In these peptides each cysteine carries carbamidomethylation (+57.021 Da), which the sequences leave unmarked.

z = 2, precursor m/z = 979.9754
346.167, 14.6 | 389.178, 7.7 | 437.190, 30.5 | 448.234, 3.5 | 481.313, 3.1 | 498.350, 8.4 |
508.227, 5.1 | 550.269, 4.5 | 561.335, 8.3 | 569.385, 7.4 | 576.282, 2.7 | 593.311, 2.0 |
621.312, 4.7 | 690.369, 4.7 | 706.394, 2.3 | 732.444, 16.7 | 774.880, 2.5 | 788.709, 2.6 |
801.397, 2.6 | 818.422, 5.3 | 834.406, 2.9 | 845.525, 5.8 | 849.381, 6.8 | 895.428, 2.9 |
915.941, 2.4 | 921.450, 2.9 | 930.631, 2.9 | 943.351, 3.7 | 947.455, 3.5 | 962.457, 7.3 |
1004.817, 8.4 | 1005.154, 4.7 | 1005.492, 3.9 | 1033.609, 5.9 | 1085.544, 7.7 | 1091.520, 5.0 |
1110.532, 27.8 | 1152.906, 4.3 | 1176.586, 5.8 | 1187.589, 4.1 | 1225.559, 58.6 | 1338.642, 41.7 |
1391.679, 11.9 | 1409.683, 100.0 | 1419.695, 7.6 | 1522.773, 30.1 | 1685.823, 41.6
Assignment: LCYIALDYEQELETAK
Assignment confidence: 0.99
Other possibilities: none
PTMs: only the fixed ones | Chemical formula: C87H135N19O30S | Theoretical neutral mass: 1957.9343 Da | Error: +1.0 ppm | Intensity explained: 70% | Cleavages seen: 11 of 15 | Stretches of unproven order: L1-C2, E13-K16
Peak labels:
mz,ion
437.190,b(3)
448.234,y(4)
550.269,b(4)
561.335,y(5)
593.311,a(5)
621.312,b(5)
690.369,y(6)
801.397,y(7)-17
818.422,y(7)
834.406,y(14)-18^2
947.455,y(8)
1110.532,y(9)
1225.559,y(10)
1338.642,y(11)
1391.679,y(12)-18
1409.683,y(12)
1522.773,y(13)
1685.823,y(14)

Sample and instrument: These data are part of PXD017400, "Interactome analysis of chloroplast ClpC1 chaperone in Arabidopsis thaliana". The sample was obtained from Arabidopsis thaliana. Experimental condition: material: rosette leaf, StrepTactin affinity eluate. Protease: trypsin. Run on Q Exactive.